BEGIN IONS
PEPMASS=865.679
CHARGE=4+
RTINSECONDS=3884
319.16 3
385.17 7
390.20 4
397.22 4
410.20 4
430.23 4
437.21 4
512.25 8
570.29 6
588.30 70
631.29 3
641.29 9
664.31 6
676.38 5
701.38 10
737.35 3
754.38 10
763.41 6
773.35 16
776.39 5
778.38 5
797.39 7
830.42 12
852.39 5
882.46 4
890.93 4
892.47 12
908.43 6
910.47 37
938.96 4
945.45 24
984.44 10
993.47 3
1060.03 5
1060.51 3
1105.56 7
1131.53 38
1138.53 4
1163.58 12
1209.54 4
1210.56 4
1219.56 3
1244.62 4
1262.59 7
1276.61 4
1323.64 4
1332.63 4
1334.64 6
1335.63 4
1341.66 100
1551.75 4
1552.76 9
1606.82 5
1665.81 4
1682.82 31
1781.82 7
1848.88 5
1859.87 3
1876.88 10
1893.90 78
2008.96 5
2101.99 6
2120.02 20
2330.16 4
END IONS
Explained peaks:
| m/z | ion |
|---|---|
| 1341.66 | y12 |
| 1893.90 | b17 |
| 588.30 | y6 |
| 1131.53 | y10 |
| 910.47 | b8 |
| 1682.82 | b15 |
| 945.45 | y9 |
| 830.42 | y8 |
| 892.47 | b8-H2O |
| 701.38 | y7 |
| 1876.88 | b17-NH3 |
| 754.38 | internal PLWDEI |
| 641.29 | internal PLWDE |
| 512.25 | internal PLWD |
| 385.17 | internal PTAD |
| 2101.99 | b19-NH3 |
| 570.29 | y6-H2O |
| 763.41 | b7 |
| 676.38 | b6 |
| 776.39 | b14²⁺ |
| 1060.03 | b19²⁺ |
| 1323.64 | y12-H2O |
| 1551.75 | b14 |
| 1665.81 | b15-NH3 |
| 437.21 | internal PNPQ |
| 1244.62 | y11 |
| 397.22 | internal PLW |
| 390.20 | y4 |
| 938.96 | b17-NH3²⁺ |
| 319.16 | y3 |
Putative peptide: IPVTHQSFPGKETEMPNPQPLWDEIPTADGK
Match probability: 0.99
Mods: none; Chemical formula: C155H235N39O49S; Monoisotopic mass: 3458.6817 Da; Intensity explained: 72%; Backbone bonds with an ion: 15 of 30; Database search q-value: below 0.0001; Source protein: Oxidoreductase (SMACR_08481, A0A8S8ZJW1); Location: 13-43; Organism: Sordaria macrospora; Stretches of unproven order: I1-Q6, P9-E14, P16-N17, P18-Q19, P26-T27, D29-K31

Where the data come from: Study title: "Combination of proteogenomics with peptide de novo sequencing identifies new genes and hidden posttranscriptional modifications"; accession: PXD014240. Species sampled: Sordaria macrospora. Conditions of this sample: strain: R19027 (wild type); genotype: wild type; genome: PRJNA391581; material: mycelium; time: 7 days; medium: BMM liquid medium; method: trypsin digestion, pH 8. Digestion was done with trypsin.